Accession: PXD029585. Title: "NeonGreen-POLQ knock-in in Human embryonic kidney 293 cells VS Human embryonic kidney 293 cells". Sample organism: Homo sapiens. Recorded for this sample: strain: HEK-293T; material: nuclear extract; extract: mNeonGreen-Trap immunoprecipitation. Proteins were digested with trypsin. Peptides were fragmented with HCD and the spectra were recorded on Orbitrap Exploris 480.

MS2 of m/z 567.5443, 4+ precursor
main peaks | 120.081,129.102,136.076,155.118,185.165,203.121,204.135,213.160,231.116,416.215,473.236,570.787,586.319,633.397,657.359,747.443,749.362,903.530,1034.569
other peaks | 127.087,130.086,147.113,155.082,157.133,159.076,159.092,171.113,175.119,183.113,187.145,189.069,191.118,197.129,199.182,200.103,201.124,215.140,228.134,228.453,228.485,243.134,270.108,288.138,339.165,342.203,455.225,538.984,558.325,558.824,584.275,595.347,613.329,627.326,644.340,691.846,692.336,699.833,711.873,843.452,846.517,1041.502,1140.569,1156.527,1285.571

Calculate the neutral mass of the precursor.
2266.148 Da = 4 × (m/z − 1.00728).

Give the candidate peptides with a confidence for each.
VLEFKAHEGEIEDLALGPDGK
P(correct): 0.99

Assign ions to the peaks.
[(147.113, "y_1"), (204.135, "y_2"), (416.215, "y_4"), (473.236, "y_5"), (586.319, "y_6"), (657.359, "y_7"), (213.160, "b_2"), (342.203, "b_3"), (1140.569, "b_10"), (570.787, "b_10 2+"), (627.326, "b_11 2+"), (691.846, "b_12 2+"), (749.362, "b_13 2+"), (129.102, "y_1-H2O"), (130.086, "y_1-NH3"), (455.225, "y_5-H2O"), (185.165, "a_2"), (270.108, "internal-GPD"), (120.081, "immonium F")]